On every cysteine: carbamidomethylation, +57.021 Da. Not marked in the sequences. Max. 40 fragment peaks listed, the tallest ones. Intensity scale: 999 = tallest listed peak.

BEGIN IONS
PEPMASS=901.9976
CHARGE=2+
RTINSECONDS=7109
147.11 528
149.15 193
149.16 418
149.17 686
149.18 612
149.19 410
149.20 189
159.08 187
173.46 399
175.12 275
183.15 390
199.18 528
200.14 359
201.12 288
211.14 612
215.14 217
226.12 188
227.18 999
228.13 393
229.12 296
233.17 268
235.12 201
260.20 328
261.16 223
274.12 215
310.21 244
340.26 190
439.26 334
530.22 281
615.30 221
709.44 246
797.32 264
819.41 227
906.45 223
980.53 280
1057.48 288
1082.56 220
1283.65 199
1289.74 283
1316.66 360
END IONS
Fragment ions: 147.11 -> y1 +K | 260.20 -> y2 +L | 1082.56 -> y9 | 1316.66 -> y11 +PH | 227.18 -> b2 +IL | 340.26 -> b3 +I | 1283.65 -> b11 | 199.18 -> a2
Best match: ILIFPHGENFDIFLK
Match confidence: 99%
Elemental formula: C89H131N19O21
Monoisotopic mass: 1801.9767 Da
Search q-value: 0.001
Organism: Fusobacterium nucleatum
Order taken from the database: P5-H6, G7-D11, I12-F13

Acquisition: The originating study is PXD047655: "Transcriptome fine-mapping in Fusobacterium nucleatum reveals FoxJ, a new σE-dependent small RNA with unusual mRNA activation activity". The sample was taken from Fusobacterium nucleatum subsp. nucleatum ATCC 23726. Recorded for this sample: strain: ATCC 23726; material: cells; genome: NZ_CP028109.1. Proteins were cut into peptides with trypsin. The spectra come from Orbitrap Fusion, and fragmentation was by HCD.